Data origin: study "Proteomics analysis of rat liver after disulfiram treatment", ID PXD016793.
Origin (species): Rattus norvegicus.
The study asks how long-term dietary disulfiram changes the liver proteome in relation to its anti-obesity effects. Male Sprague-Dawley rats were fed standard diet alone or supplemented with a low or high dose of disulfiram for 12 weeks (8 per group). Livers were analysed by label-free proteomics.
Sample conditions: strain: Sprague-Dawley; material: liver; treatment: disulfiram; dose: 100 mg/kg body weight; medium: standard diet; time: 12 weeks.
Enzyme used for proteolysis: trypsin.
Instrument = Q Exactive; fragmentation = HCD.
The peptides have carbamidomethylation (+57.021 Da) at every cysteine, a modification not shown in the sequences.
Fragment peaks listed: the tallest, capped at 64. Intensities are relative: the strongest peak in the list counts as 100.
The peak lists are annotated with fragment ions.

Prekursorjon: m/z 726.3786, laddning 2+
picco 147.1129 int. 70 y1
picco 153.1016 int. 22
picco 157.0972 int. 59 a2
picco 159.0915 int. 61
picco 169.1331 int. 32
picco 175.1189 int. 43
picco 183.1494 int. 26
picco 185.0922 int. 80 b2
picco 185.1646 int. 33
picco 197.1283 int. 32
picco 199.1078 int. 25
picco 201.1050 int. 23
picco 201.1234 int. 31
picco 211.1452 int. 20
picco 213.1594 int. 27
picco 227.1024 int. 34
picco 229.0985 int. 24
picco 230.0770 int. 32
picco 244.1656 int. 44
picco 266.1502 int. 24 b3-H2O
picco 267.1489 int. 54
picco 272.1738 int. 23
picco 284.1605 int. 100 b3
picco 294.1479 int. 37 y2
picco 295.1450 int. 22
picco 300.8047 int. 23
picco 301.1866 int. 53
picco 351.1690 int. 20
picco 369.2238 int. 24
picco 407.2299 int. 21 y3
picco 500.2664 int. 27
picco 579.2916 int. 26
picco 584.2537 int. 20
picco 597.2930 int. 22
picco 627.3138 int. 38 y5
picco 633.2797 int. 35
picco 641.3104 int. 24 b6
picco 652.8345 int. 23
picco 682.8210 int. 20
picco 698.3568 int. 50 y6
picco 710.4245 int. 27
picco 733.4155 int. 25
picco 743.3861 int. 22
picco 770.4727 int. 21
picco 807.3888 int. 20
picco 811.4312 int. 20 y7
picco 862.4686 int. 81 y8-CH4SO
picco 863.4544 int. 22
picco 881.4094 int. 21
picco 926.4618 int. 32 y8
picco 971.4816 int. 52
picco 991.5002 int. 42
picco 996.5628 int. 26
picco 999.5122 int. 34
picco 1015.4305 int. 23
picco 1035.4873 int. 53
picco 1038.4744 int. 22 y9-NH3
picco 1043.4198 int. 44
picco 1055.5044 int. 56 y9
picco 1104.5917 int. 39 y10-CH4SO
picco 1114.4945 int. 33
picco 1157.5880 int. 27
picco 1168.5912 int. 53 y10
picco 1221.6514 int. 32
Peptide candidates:
  SPVLEDIAGYLM[Oxidation]K [0.99]
Mods: oxidation on M12; Formula: C65H106N14O21S; Explained intensity: 36%; Backbone bonds with an ion: 10 of 12; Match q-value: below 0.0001; Organism: Rattus norvegicus; Neutral mass: 1450.743 Da